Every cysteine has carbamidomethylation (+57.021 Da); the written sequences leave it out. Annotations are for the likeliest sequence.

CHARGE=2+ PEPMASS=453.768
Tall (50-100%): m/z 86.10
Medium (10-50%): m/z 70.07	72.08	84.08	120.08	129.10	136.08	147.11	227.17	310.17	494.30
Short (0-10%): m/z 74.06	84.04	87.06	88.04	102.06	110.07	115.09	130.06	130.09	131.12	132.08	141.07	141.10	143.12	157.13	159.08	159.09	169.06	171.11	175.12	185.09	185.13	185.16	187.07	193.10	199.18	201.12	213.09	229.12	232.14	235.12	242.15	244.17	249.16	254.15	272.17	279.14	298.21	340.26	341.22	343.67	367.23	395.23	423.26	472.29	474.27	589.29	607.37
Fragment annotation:
mz,ion
84.04,imm. E-18
84.08,imm. K-17
86.10,imm. L/I
102.06,a1
129.10,y1-18
130.09,y1-17
136.08,imm. Y
143.12,int. GL-28
147.11,y1
157.13,int. LA-28
159.08,a2
169.06,b2-18
171.11,int. GL
185.13,int. LA
187.07,b2
199.18,int. LL-28
227.17,int. LL
298.21,int. LLA
310.17,y2
395.23,b4-18
423.26,y3
494.30,y4
Peptide: EGLLALYK
Probability correct: 0.50
Not ruled out: EGILALYK (0.50)

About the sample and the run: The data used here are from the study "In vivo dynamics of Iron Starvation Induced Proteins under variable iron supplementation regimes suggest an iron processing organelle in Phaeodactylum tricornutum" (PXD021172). In terms of species, the sample is from Phaeodactylum tricornutum. Sample conditions: material: cells. The protease used was trypsin. Spectra from Q Exactive Plus.